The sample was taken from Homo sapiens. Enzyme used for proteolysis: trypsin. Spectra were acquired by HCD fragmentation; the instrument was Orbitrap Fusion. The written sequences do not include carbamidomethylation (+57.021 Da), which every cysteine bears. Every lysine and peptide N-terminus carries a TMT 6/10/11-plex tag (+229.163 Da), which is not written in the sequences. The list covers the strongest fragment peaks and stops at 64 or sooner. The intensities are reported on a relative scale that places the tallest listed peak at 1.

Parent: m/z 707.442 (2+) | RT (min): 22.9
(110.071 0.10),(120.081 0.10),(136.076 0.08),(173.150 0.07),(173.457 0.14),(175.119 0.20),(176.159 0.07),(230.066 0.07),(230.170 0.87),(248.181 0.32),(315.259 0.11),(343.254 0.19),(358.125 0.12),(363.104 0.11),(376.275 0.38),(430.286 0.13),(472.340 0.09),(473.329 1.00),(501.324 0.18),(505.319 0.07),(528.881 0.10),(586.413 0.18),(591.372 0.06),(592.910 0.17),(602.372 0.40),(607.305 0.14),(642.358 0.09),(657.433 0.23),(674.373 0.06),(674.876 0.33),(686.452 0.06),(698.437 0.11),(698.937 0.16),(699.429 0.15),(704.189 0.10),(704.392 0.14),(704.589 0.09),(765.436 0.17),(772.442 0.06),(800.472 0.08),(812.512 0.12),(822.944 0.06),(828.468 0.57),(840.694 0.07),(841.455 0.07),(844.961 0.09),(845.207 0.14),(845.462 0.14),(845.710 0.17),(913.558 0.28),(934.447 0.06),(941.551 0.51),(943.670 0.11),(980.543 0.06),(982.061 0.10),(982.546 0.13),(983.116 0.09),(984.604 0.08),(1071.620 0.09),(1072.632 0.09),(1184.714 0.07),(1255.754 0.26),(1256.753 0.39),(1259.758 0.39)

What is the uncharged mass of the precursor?
The neutral mass is 1412.869 Da, from (m/z − 1.00728) × 2.

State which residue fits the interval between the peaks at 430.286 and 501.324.
Observed difference: 71.038. Matching residue: alanine (A). Residue mass: 71.037.

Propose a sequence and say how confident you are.
LSAPTIPEK [near certain]

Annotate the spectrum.
230.17 = whole tag, 315.26 = a1, 343.25 = b1, 376.28 = y1, 430.29 = b2, 473.33 = a3, 501.32 = b3, 505.32 = y2, 602.37 = y3, 698.44 = precursor-18^2+, 698.94 = precursor-18^2+ 13C, 699.43 = b5, 812.51 = b6, 913.56 = y6, 1071.62 = y8, 1072.63 = y8 13C

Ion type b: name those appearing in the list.
b1, b2, b3, b5 and b6.

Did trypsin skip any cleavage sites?
Missed cleavages: none.